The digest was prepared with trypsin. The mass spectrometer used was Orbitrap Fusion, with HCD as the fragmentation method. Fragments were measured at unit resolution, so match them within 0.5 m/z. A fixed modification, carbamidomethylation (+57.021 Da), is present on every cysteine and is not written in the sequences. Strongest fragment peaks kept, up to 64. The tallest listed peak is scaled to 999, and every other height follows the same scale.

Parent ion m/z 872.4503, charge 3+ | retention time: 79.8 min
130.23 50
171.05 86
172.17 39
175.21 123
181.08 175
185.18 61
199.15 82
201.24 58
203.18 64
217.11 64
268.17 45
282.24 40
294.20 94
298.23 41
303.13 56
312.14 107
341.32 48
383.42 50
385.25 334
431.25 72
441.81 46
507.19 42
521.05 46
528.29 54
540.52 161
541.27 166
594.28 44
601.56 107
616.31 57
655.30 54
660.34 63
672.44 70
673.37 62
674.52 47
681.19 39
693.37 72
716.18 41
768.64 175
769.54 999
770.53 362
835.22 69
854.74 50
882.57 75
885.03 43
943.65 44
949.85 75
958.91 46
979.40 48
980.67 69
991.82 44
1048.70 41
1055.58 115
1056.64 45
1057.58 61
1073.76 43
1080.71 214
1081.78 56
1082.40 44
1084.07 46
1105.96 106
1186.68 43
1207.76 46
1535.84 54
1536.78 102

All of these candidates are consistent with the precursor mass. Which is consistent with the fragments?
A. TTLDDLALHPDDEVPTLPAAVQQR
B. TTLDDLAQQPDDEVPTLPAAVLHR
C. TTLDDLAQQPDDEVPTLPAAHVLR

Choice A (TTLDDLALHPDDEVPTLPAAVQQR). How many b and y ions match? 18 for A, 7 for B and 6 for C.

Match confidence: 99%
Interpreted peaks: 175.21 y1; 303.13 y2; 601.56 y5; 672.44 y6; 769.54 y7; 385.25 y7^2; 882.57 y8; 441.81 y8^2; 1080.71 y10; 541.27 y10^2; 943.65 y17^2; 203.18 b2; 980.67 b9; 1535.84 b14; 768.64 b14^2; 185.18 b2-H2O; 298.23 b3-H2O; 528.29 b5-H2O; 770.53 y7 M+1; 1081.78 y10 M+1